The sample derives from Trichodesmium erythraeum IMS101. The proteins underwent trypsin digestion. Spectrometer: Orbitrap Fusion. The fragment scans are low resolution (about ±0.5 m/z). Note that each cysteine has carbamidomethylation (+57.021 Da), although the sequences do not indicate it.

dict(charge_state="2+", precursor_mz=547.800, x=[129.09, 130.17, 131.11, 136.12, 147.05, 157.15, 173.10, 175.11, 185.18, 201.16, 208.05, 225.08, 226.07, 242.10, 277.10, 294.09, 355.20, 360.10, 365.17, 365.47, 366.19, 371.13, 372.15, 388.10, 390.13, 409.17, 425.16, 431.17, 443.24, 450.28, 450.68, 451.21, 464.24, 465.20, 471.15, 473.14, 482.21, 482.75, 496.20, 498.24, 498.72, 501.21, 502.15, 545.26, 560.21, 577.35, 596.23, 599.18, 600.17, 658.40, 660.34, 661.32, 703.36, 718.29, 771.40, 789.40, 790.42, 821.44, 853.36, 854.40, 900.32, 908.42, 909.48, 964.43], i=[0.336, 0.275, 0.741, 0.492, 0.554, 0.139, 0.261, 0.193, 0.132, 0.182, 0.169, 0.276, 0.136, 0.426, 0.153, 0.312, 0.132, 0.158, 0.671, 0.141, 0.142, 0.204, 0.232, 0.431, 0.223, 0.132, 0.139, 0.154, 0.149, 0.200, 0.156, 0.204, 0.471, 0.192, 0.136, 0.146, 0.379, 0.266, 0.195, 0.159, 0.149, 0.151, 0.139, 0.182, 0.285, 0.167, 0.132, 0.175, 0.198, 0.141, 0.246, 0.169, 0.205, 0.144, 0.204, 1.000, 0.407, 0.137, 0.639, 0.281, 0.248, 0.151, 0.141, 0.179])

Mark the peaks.
y1 +K (147.05), y2 +F (294.09), y3 +A (365.17), y4 +V (464.24), y5 +I (577.35), y7 +EM(+15.99) (853.36), b2 +LQ (242.10), b3 +E (371.13), y1-H2O (129.09), y2-NH3 (277.10), y8-NH3 (964.43), b2-NH3 (225.08), b4-NH3 (501.21), y4 iso1 (465.20), y7 iso1 (854.40)

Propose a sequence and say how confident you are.
LQEM(+15.99)IVAFK
Certainty: very high, 99%

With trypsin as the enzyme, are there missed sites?
Zero missed sites.

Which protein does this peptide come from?
4-hydroxy-tetrahydrodipicolinate synthase (dapA, Q118P2), residues 217 to 225.